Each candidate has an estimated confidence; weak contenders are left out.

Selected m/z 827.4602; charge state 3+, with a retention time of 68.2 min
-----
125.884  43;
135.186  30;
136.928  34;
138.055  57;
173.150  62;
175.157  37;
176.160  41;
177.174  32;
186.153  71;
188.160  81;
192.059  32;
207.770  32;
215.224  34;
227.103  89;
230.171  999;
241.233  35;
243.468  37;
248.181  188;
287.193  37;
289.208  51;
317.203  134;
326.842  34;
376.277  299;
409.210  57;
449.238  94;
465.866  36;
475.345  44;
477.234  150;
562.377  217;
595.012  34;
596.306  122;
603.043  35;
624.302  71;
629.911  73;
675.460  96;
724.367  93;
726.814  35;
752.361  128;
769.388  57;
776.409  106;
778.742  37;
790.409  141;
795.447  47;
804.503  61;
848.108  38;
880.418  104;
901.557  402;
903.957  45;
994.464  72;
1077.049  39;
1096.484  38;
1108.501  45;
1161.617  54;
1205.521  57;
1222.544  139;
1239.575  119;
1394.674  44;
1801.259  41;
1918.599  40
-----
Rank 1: [TMT6plex]-SC[Carbamidomethyl]FQQNNNK[TMT6plex]PEISVK[TMT6plex]
Confidence: very strong
Next best: none in contention
Modified residues: a TMT 6/10/11-plex tag on the N-terminus, carbamidomethylation on C2, a TMT 6/10/11-plex tag on K9 and a TMT 6/10/11-plex tag on K15; Chemical formula: C99[13C]12H181N26[15N]3O32S; Calculated monoisotopic mass: 2479.3462 Da; Explained intensity: 67%; Bond coverage: 14 of 14; Protein match: Utrophin (Utrn, E9Q6R7); Location: 3020-3034; Taxon: Mus musculus; Measured neutral mass: 2479.359 Da; Order taken from the database: none
Assignments:
  376.277 y1
  475.345 y2
  562.377 y3
  675.460 y4
  804.503 y5
  901.557 y6
  629.911 y7^2+
  317.203 b1
  477.234 b2
  624.302 b3
  752.361 b4
  880.418 b5
  994.464 b6
  1108.501 b7
  1222.544 b8
  790.409 b9^2+
  1205.521 b8-NH3
  289.208 a1
  449.238 a2
  596.306 a3
  724.367 a4
  227.103 int(PE)
  230.171 cleaved tag

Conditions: Sample from Mus musculus. Sample details: material: spinal cord, Triton X-100 insoluble fraction; extract: 0.5% Triton X-100 insoluble fraction. Peptides were generated by digestion with trypsin. The spectra were recorded on Orbitrap Fusion Lumos.